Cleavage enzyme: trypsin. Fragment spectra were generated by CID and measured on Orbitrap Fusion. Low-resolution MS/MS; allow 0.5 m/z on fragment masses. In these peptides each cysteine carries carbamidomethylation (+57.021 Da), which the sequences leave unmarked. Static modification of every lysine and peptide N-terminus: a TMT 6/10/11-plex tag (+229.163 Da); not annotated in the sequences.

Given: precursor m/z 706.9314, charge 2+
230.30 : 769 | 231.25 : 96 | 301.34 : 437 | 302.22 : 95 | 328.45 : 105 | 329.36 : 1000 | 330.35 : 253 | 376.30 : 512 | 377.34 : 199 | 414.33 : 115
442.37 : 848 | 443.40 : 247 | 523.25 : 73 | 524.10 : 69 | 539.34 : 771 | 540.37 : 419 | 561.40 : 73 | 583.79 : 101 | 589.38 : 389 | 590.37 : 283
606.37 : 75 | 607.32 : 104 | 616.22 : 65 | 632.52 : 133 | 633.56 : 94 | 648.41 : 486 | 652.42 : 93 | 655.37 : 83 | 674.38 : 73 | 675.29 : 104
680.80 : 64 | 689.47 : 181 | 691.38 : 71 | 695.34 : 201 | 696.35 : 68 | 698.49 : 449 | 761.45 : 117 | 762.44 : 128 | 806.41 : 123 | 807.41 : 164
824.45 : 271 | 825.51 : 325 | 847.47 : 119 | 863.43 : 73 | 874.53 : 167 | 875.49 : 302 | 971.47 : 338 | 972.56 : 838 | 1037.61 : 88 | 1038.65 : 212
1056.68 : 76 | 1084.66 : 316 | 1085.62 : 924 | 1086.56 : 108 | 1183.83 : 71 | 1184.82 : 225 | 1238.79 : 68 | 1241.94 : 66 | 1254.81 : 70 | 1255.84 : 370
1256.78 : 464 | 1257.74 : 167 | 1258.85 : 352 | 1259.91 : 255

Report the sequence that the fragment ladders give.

The precursor has m/z 706.9314 and charge 2+, which gives a neutral mass of 1411.848 Da.

We read the y series from the C-terminus, starting from water plus a proton (19.018):
y1 376.30: +357.28 = K(+229.16)
y2 539.34: +163.04 = Y
y3 652.42: +113.08 = L/I
y5 824.45: +172.03 = a gap (could be A + T, or D + G, in either order)
y6 971.47: +147.02 = F
y7 1084.66: +113.19 = L/I
From the last y ion to the intact peptide (MH+): 328.20 = V with the terminal +229.16

Here is the b series, read from the N-terminus and starting from a proton (1.007):
b1 329.36: +328.35 = V with the terminal +229.16
b2 442.37: +113.01 = L/I
b3 589.38: +147.01 = F
b5 761.45: +172.07 = a gap (could be A + T, or D + G, in either order)
b6 874.53: +113.08 = L/I
b7 1037.61: +163.08 = Y
From: last b ion; to: whole peptide (MH+ - H2O); difference: 357.23 = K(+229.16)

Combined: VLF<gap 172.07>LYK. These steps give only the mass of each gap. Read L as L or I.

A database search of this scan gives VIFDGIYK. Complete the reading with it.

172.07 Da is DG, whose residues add up to 172.048.
Calculated mass 1411.848 Da; observed 1411.848 Da.

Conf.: almost certain
Peak assignments:
- a1, 301.34
- b1, 329.36
- y1, 376.30
- a2, 414.33
- b2, 442.37
- b2 iso1, 443.40
- y2, 539.34
- a3, 561.40
- b3, 589.38
- y3, 652.42
- y4-H2O, 691.38
- b5, 761.45
- y5-H2O, 806.41
- y5-NH3, 807.41
- y5, 824.45
- b6, 874.53
- y6, 971.47
- b7, 1037.61
- y7, 1084.66